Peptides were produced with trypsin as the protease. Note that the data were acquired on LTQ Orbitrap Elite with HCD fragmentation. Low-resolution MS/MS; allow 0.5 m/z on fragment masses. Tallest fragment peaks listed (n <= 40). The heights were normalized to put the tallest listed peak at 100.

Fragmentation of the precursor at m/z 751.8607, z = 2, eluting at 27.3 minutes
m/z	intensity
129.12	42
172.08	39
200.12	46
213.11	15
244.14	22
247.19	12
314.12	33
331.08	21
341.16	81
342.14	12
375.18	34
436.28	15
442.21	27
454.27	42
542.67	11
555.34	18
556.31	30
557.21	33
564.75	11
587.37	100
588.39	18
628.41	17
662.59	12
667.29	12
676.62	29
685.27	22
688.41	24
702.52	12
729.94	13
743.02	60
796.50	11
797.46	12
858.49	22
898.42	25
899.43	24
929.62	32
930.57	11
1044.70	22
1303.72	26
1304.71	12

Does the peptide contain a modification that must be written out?
No, nothing to report.

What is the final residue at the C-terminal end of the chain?
Aspartate (D)

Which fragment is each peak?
[(247.19, "y2 +ID"), (375.18, "y3 +K"), (587.37, "y5 +PD"), (688.41, "y6 +T"), (858.49, "y8 +GL"), (929.62, "y9 +A"), (1044.70, "y10 +D"), (1303.72, "y12 +MQ"), (200.12, "b2 +QA"), (331.08, "b3 +M"), (314.12, "b3-NH3"), (442.21, "b4-NH3"), (556.31, "b5-H2O"), (557.21, "b5-NH3"), (628.41, "b6-NH3"), (685.27, "b7-NH3"), (797.46, "b8-H2O"), (898.42, "b9-H2O"), (172.08, "a2"), (743.02, "prec-H2O++"), (588.39, "y5 isotope"), (930.57, "y9 isotope"), (1304.71, "y12 isotope")]

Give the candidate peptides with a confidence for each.
QAMQDAGLTPDKID
Assignment confidence: near certain
Close rivals: none

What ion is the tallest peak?
At m/z 587.37 the ion is y5, which denotes the last 5 residues (PDKID), charge 1+.

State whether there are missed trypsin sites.
1, namely after K12.